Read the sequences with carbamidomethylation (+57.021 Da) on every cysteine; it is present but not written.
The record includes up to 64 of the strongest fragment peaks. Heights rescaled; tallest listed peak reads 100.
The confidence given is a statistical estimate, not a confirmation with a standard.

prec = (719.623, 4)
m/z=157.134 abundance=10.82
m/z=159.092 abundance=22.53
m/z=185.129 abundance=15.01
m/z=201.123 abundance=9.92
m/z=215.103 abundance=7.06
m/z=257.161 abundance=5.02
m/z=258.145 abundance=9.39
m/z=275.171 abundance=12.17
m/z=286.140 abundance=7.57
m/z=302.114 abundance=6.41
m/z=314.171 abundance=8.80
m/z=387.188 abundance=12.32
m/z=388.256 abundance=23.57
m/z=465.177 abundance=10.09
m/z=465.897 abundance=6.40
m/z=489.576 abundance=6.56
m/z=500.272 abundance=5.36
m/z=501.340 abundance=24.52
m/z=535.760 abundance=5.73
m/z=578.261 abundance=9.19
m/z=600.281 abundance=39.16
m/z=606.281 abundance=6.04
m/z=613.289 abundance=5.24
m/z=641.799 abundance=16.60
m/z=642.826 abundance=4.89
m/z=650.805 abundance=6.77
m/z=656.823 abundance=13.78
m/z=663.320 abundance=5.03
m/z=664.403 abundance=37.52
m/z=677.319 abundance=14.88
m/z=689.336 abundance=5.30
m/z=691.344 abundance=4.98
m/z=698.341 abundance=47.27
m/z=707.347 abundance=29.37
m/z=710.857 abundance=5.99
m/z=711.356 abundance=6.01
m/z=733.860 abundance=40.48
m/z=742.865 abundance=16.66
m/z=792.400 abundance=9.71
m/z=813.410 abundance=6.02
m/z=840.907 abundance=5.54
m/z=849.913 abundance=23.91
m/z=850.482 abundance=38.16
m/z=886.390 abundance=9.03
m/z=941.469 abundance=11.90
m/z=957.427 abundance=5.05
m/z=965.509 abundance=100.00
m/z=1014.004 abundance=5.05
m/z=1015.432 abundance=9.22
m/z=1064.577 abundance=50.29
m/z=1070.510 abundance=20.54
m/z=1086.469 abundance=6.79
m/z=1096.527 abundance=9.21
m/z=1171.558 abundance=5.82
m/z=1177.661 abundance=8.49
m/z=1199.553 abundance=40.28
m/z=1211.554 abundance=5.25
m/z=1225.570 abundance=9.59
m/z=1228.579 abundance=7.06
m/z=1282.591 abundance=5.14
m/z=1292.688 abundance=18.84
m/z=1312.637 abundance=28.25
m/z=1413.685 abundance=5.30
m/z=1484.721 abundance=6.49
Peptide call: IAEVDREGAEELTAVDIVDWYLLQK
Confidence in the match: almost certain
Mods: none
Molecular formula: C129H203N31O43
Theoretical neutral mass: 2874.4651 Da
Backbone bonds with an ion: 18 of 24
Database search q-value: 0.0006
Protein: DNA replication licensing factor MCM6 (MCM6, P53091)
Protein positions: 920-944
Annotation: 965.509: y7 | 1064.577: y8 | 698.341: b13-18^2+ | 733.860: b14-18^2+ | 1199.553: b11 | 600.281: b11^2+ | 850.482: y6 | 664.403: y5 | 707.347: b13^2+ | 1312.637: b12 | 501.340: y4 | 849.913: b16^2+ | 388.256: y3 | 159.092: Imm-W | 1070.510: b10 | 1292.688: y10 | 742.865: b14^2+ | 185.129: b2 | 656.823: b12^2+ | 387.188: TAVD internal | 275.171: y2 | 941.469: b9 | 157.134: a2 | 465.177: DWY internal | 792.400: b15^2+ | 258.145: y2-17 | 578.261: DWYL internal | 314.171: b3 | 1177.661: y9 | 286.140: AVD internal | 215.103: VD internal | 1484.721: b14 | 302.114: DW internal | 813.410: b7 | 1171.558: a11 | 535.760: b10^2+ | 840.907: b16-18^2+ | 1413.685: b13 | 257.161: y2-18

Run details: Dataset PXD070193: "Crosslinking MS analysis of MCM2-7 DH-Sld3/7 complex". The material is from Saccharomyces cerevisiae. Experimental condition: run type: fraction series; material: purified MCM2-7 double hexamer-Sld3/Sld7 protein complex; treatment: BS3 crosslinking; dose: 5 mM BS3; extract: tryptic peptides, size exclusion enriched crosslinked peptides; fraction: SEC fraction 7. The proteins had been digested by trypsin. Tandem mass spectra were obtained on Orbitrap Fusion Lumos.